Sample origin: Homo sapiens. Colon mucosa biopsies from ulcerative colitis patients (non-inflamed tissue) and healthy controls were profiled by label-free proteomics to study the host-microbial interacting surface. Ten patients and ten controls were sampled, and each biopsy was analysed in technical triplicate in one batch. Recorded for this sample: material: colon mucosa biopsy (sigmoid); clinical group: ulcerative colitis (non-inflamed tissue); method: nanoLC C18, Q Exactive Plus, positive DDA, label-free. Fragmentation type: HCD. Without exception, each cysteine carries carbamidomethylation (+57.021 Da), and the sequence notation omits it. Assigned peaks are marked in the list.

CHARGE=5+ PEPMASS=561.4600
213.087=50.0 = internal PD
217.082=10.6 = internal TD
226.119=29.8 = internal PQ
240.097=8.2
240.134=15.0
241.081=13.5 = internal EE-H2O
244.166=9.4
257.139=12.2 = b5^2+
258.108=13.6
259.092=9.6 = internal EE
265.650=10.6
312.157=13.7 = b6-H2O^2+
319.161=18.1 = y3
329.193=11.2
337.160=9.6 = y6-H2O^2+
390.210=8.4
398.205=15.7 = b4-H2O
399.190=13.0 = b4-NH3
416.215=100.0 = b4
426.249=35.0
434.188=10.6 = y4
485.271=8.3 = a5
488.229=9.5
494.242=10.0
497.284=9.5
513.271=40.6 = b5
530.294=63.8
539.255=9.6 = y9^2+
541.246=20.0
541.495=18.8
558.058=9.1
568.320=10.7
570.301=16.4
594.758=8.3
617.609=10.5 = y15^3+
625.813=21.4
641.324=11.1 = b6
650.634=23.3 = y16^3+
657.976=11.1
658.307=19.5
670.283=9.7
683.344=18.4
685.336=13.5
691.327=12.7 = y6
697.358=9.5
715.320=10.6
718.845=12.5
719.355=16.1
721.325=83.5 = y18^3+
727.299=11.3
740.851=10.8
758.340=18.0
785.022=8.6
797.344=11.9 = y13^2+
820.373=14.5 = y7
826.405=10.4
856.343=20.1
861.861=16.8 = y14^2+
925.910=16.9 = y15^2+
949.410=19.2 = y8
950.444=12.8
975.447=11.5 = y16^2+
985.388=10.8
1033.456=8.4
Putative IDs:
1) KTDAPQPDVKEEEEEKEEEKDKGD as its M+1 isotope - 0.85
2) KTDAPQ[Deamidated]PDVKEEEEEKEEEKDKGD - 0.05
Deamidation and a 13C precursor both add about 1 Da.
Chemical formula: C115H184N30O51
Intensity explained: 52%
Cleavages seen: 13 of 23
Organism: Homo sapiens
Stretches of unproven order: K1-A4, P7-D8, E19-K20, K22-D24